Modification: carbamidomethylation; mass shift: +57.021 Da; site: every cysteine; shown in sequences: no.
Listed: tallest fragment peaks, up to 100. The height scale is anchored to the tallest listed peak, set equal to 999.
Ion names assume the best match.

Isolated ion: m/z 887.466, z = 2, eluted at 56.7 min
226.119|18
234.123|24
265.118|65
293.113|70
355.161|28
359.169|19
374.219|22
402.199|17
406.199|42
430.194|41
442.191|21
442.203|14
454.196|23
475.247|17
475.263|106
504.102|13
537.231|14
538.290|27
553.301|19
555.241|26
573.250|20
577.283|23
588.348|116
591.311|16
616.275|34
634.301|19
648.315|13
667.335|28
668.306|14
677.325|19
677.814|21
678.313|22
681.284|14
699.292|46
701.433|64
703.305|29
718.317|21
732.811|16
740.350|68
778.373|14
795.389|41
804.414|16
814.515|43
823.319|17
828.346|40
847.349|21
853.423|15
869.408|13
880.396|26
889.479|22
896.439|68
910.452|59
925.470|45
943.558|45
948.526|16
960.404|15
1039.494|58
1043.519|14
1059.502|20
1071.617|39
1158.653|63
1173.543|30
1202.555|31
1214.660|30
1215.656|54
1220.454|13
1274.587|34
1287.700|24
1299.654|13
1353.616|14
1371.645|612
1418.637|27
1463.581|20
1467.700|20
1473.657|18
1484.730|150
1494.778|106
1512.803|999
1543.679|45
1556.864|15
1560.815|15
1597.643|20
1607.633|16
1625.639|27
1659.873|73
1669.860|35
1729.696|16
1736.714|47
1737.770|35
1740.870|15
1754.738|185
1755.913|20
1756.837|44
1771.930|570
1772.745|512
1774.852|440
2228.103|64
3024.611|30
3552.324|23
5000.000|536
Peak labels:
234.12	a2
355.16	int. PQE
359.17	b3
374.22	y3
442.19	int. PQES
475.26	y4
588.35	y5
616.28	b5
699.29	int. PQESQE
701.43	y6
703.31	b6
814.52	y7
943.56	y8
960.40	b8
1071.62	y9
1158.65	y10
1287.70	y11
1299.65	b11
1494.78	y13-H2O
1512.80	y13
1659.87	y14
Candidates, best first: {"NFPQESQELILTAQR": "secure"}
Theoretical neutral mass: 1772.9057 Da
Share of listed intensity explained: 28%
Backbone bonds with an ion: 12 of 14
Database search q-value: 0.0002
From protein: VLRF1 domain-containing protein (EDS130_LOCUS29630, A0A815CE40)
Residues the ladder does not order: A13-R15
Likely co-fragmented peptide: EQVDTYEGIYDEVSK, 2+, precursor 887.91. Ions: b5 573.25, y5 577.28, y6 740.35, y8 910.45, y9 1039.49, y10 1202.56, y12 1418.64

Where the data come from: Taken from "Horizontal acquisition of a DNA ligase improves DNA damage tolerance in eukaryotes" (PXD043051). The sample under study is from Adineta vaga. Sample conditions: material: whole animal soluble protein extract. Proteolysis: trypsin. MS/MS acquired on timsTOF Pro.